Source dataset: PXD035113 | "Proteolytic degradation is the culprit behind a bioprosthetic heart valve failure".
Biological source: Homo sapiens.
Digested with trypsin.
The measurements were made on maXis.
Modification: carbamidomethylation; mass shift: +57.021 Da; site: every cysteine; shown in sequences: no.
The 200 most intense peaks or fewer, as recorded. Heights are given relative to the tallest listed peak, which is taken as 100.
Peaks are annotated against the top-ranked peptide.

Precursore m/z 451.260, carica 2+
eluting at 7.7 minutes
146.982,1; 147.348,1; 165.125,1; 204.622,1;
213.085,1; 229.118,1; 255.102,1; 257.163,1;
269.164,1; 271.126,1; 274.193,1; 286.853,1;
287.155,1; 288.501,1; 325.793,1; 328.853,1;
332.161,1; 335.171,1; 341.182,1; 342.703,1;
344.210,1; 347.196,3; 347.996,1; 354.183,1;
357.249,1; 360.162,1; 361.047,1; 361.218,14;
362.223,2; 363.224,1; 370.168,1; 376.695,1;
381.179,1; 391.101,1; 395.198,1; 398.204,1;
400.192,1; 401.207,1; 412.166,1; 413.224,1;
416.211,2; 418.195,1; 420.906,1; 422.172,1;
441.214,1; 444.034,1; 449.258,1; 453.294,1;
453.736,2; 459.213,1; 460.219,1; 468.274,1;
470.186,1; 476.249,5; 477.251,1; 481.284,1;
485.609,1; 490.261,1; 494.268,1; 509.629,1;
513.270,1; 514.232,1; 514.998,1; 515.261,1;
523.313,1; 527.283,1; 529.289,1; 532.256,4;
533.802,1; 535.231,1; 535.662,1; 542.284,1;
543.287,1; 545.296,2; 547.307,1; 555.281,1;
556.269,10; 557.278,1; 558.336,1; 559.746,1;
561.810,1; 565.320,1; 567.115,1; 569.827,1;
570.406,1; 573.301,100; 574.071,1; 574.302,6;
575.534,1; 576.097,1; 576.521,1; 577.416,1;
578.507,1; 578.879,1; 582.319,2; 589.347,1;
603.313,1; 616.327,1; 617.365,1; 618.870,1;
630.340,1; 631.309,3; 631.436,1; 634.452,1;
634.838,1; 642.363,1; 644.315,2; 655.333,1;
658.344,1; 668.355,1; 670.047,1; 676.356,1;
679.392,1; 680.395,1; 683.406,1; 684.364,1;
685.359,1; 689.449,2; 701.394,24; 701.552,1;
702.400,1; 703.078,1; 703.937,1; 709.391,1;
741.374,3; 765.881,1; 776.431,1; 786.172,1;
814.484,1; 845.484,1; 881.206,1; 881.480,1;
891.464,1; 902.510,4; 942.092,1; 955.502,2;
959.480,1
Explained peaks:
y2 +VR	274.193
y3 +S	361.218
y4 +D	476.249
y5 +P	573.301
y5^2	287.155
y6 +K	701.394
y7 +L	814.484
y2-NH3	257.163
y4-NH3	459.213
y5-H2O	555.281
y5-NH3	556.269
y6-NH3	684.364
b7-H2O	709.391
int(KPD)	341.182
y3 isotope	362.223
y3 2nd isotope	363.224
y4-NH3 isotope	460.219
y4 isotope	477.251
y5 isotope	574.302
y6 isotope	702.400
Top candidate: SLKPDSVR
Conf.: 99%
Runners-up: none in contention
Modified residues: none
Elemental formula: C38H68N12O13
Calculated mass: 900.5029 Da
Residues the ladder does not order: V7-R8